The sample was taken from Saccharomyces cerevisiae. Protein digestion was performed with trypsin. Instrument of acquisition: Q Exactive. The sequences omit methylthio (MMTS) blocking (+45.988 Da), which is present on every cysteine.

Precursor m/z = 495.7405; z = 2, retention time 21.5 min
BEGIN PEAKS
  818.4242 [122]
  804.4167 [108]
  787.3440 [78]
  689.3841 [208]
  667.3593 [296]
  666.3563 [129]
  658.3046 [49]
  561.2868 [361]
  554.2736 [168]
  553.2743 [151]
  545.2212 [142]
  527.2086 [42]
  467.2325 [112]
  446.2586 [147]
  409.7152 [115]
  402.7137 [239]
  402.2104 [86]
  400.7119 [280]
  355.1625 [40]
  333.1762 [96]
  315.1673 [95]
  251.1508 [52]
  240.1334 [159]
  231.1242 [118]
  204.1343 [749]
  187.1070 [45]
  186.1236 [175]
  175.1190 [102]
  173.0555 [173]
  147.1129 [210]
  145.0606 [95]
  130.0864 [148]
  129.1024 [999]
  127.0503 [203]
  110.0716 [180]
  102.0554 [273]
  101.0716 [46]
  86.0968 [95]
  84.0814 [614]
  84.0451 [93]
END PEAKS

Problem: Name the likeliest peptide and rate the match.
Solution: GDEKDLEGK, probability 99%

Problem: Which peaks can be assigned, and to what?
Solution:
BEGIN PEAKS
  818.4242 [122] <y7>
  804.4167 [108] <none>
  787.3440 [78] <b7>
  689.3841 [208] <y6>
  667.3593 [296] <none>
  666.3563 [129] <none>
  658.3046 [49] <b6>
  561.2868 [361] <y5>
  554.2736 [168] <none>
  553.2743 [151] <none>
  545.2212 [142] <b5>
  527.2086 [42] <b5-H2O>
  467.2325 [112] <y8++>
  446.2586 [147] <y4>
  409.7152 [115] <y7++>
  402.7137 [239] <none>
  402.2104 [86] <none>
  400.7119 [280] <y7-H2O++>
  355.1625 [40] <none>
  333.1762 [96] <y3>
  315.1673 [95] <y3-H2O>
  251.1508 [52] <none>
  240.1334 [159] <none>
  231.1242 [118] <none>
  204.1343 [749] <y2>
  187.1070 [45] <y2-NH3>
  186.1236 [175] <y2-H2O>
  175.1190 [102] <none>
  173.0555 [173] <b2>
  147.1129 [210] <y1>
  145.0606 [95] <a2>
  130.0864 [148] <y1-NH3>
  129.1024 [999] <y1-H2O>
  127.0503 [203] <none>
  110.0716 [180] <none>
  102.0554 [273] <immonium E>
  101.0716 [46] <none>
  86.0968 [95] <immonium L/I>
  84.0814 [614] <immonium K-NH3>
  84.0451 [93] <immonium E-H2O>
END PEAKS